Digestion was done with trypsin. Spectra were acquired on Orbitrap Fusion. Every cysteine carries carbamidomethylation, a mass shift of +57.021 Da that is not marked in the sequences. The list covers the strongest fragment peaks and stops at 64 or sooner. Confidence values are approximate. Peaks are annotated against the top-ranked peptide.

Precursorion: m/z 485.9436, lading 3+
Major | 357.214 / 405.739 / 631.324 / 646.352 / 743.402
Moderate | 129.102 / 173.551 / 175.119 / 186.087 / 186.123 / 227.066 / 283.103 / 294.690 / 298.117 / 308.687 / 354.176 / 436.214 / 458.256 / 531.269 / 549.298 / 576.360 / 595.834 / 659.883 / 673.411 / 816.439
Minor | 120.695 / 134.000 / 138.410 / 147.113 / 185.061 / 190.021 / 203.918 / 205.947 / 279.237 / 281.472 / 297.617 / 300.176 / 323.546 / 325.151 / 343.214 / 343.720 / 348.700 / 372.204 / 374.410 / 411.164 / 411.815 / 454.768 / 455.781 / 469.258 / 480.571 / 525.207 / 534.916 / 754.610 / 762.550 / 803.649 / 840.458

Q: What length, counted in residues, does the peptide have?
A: Its length is 13 residues.

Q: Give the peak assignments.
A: 175.119 y1 +R, 436.214 y4 +SSS, 549.298 y5 +I, 646.352 y6 +P, 743.402 y7 +P, 372.204 y7++, 840.458 y8 +P, 469.258 y9++ +P, 595.834 y11++ +RP, 659.883 y12++ +K, 308.687 b5++, 357.214 b6++ +P, 405.739 b7++ +P, 300.176 b5-NH3++, 348.700 b6-NH3++

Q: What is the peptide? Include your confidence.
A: HKRPPPPPISSSR
Probability correct: 0.99